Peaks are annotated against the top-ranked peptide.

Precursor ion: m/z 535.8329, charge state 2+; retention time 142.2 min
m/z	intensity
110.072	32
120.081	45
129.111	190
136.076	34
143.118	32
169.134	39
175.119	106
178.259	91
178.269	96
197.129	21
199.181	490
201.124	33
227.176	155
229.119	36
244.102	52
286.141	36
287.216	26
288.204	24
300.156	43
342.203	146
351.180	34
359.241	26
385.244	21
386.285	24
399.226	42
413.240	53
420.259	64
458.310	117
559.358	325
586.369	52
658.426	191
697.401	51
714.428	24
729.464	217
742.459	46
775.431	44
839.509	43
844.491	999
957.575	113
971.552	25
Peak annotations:
175.119 → y1 +R
288.204 → y2 +I
458.310 → y4 +GL
559.358 → y5 +T
658.426 → y6 +V
729.464 → y7 +A
844.491 → y8 +D
957.575 → y9 +L
227.176 → b2 +LL
342.203 → b3 +D
413.240 → b4 +A
199.181 → a2
385.244 → a4
201.124 → int. VT
229.119 → int. LD
286.141 → int. DAV
300.156 → int. LDA
399.226 → int. LDAV
Possible peptides:
  LLDAVTGLIR	99%
Modifications: none; Monoisotopic mass: 1069.6495 Da; Bond coverage: 8 of 9; Organism: Rhizobium etli; Residues whose order the peaks leave open: G7-L8

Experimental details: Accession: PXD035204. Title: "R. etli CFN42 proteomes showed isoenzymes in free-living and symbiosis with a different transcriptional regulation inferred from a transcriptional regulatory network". Sample organism: Rhizobium etli CFN 42. Conditions of this sample: strain: CFN42; material: free-living cells; setting: free-living culture; time: 6 h growth; medium: minimal medium with ammonium chloride and succinate. Digested with trypsin. Fragmentation: HCD; instrument: LTQ.